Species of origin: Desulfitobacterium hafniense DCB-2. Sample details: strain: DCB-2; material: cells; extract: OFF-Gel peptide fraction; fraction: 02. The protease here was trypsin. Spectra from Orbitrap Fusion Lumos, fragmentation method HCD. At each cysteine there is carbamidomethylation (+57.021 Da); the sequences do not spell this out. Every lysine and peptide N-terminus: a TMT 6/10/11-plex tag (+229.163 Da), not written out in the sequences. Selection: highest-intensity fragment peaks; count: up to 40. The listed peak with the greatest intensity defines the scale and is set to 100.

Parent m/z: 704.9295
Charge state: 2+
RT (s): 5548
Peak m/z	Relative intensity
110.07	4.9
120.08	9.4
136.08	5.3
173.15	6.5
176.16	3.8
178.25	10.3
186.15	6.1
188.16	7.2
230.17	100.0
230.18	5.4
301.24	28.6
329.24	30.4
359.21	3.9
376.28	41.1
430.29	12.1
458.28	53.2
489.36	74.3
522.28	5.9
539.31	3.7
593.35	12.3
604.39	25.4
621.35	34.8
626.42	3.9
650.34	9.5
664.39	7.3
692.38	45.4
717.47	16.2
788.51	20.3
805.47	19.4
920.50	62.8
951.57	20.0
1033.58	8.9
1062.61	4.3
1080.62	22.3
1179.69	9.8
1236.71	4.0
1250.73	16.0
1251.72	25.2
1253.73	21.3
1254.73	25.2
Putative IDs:
- VEYAIDLK, 0.99
Chemical formula: C60[13C]8H111N11[15N]2O18 | Mass error: +4.6 ppm | Bond coverage: 7 of 7 | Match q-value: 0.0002 | Neutral mass: 1407.844 Da
Fragment annotation: y1 = 376.28; y2 = 489.36; y3 = 604.39; y4 = 717.47; y5 = 788.51; y6 = 951.57; y7 = 1080.62; b1 = 329.24; b2 = 458.28; b3 = 621.35; b4 = 692.38; b5 = 805.47; b6 = 920.50; b7 = 1033.58; y7-H2O = 1062.61; a1 = 301.24; a2 = 430.29; a3 = 593.35; a4 = 664.39; imm Y = 136.08; cleaved tag = 230.17